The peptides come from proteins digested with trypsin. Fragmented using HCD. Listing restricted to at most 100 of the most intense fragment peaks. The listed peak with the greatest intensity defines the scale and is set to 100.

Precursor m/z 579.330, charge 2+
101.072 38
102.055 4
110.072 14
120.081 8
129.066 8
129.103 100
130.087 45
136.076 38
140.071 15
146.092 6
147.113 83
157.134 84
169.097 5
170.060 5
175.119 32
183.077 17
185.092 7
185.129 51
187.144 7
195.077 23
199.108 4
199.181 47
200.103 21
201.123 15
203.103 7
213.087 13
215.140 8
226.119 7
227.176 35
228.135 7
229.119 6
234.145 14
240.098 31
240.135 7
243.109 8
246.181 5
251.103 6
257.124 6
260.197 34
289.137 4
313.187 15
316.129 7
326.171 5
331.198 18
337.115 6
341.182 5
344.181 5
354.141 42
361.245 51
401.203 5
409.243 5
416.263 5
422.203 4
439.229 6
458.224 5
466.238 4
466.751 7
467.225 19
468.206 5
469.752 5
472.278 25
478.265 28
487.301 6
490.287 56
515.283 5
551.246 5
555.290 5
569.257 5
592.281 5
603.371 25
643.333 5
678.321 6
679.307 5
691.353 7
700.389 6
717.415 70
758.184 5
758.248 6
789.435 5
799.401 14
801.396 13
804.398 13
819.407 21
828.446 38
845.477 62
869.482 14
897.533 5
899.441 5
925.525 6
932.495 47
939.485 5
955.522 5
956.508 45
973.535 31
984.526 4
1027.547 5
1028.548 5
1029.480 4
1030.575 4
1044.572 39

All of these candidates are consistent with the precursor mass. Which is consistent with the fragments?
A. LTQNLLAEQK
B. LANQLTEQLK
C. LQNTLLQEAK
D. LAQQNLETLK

The answer is D. Matching the b and y ions to the spectrum gives 3 for A, 5 for B, 2 for C and 12 for D.

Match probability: 0.99
Peak assignments:
Q immonium 101.072
E immonium 102.055
y1-H2O 129.103
y1-NH3 130.087
y1 147.113
a2 157.134
b2 185.129
internal TL-CO 187.144
internal AQ 200.103
internal TL 215.140
internal NL 228.135
internal QN 243.109
internal QQ 257.124
y2 260.197
b3 313.187
internal LET-H2O 326.171
internal LET 344.181
y3 361.245
internal NLET 458.224
y4-H2O 472.278
y8-H2O++ 478.265
y4 490.287
b5 555.290
y5 603.371
y6-NH3 700.389
y6 717.415
y7-NH3 828.446
y7 845.477
y8-H2O 955.522
y8-NH3 956.508
y8 973.535
y9-NH3 1027.547
y9-NH3 13C 1028.548
y9 1044.572